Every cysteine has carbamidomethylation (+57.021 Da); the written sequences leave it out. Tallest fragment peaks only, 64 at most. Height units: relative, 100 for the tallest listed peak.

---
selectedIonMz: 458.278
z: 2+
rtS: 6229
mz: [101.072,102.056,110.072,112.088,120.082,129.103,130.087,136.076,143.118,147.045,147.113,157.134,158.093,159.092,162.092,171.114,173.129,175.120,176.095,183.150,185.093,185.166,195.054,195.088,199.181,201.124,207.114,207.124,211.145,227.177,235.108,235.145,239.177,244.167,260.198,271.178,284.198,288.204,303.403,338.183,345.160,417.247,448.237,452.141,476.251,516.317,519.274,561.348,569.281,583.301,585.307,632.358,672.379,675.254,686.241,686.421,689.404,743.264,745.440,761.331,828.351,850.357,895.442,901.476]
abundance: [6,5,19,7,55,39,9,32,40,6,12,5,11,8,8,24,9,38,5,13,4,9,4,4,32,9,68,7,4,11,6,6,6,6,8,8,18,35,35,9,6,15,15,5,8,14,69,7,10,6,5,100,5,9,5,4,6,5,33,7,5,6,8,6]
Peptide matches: {"GLILACIR": "almost certain, 99%"}
Modifications: only the fixed ones
Molecular formula: C40H74N12O10S
Theoretical neutral mass: 914.5372 Da
Share of listed intensity explained: 40%
Bonds covered: 6 of 7
Measured neutral mass: 914.541 Da
Order not shown by the fragments: G1-L2
Labelled peaks: [(632.358, "y5"), (519.274, "y4"), (143.118, "a2"), (175.120, "y1"), (288.204, "y2"), (745.440, "y6"), (171.114, "b2"), (284.198, "b3"), (448.237, "y3"), (158.093, "y1-NH3"), (271.178, "y2-NH3"), (112.088, "Imm-R-NH3"), (345.160, "int. LAC")]

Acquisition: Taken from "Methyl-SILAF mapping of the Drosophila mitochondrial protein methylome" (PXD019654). The sample comes from Drosophila melanogaster. Protein cleavage by trypsin. The technique used to fragment the peptides was HCD.